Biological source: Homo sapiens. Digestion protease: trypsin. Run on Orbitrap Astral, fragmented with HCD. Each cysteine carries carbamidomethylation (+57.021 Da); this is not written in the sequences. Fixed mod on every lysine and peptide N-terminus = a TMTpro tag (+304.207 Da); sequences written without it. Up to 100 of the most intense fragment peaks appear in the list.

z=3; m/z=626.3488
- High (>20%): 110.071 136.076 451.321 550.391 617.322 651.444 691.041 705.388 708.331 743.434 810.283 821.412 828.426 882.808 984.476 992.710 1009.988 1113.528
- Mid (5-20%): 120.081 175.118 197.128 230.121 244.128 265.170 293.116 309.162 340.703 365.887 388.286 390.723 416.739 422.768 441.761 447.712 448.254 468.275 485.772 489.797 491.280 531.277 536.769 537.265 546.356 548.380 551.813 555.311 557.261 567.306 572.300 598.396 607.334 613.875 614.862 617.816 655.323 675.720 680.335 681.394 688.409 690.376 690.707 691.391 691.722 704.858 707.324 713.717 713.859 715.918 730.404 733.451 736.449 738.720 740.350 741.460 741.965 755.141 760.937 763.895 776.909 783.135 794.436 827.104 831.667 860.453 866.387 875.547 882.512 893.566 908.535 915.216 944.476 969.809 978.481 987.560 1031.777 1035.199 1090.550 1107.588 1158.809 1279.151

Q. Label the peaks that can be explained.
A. 451.32 (y1), 550.39 (y2), 651.44 (y3), 893.57 (y5), 491.28 (b2), 708.33 (b4), 821.41 (b5), 984.48 (b6), 1113.53 (b7), 875.55 (y5-H2O), 680.34 (a4), 136.08 (Imm-Y)

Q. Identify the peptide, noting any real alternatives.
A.
1. DAGCLYELTVK (prob. 99%)

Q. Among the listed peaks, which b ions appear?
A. b2, b4, b5, b6 and b7.